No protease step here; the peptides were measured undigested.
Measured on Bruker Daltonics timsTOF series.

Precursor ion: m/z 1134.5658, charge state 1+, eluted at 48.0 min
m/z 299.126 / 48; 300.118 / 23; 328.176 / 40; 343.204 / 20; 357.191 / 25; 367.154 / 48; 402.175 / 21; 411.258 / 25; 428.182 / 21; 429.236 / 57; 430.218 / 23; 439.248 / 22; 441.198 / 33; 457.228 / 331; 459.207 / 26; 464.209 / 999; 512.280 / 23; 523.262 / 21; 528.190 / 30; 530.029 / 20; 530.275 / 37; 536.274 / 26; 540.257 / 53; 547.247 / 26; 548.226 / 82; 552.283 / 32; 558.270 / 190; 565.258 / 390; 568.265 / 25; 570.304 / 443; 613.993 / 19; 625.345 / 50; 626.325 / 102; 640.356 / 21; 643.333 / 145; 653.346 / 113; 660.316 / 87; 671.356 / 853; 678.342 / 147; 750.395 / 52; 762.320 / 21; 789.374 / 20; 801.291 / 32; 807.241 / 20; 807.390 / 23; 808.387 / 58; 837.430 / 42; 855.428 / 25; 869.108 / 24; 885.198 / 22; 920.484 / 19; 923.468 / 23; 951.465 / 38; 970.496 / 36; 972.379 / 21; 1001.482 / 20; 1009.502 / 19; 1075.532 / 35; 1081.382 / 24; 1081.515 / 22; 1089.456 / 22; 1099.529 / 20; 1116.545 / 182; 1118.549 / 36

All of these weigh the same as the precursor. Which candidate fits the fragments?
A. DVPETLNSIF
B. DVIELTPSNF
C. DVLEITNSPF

B fits best. b and y ions that find a matching peak: 2 for A, 11 for B and 9 for C.

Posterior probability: 0.99
Annotation: 328.176: b3, 367.154: y3, 429.236: a4, 457.228: b4, 464.209: y4, 547.247: y5-18, 548.226: y5-17, 552.283: b5-18, 565.258: y5, 570.304: b5, 653.346: b6-18, 660.316: y6-18, 671.356: b6, 678.342: y6, 750.395: b7-18, 789.374: y7-18, 807.390: y7, 837.430: b8-18, 855.428: b8, 920.484: y8, 951.465: b9-18, 1116.545: p-18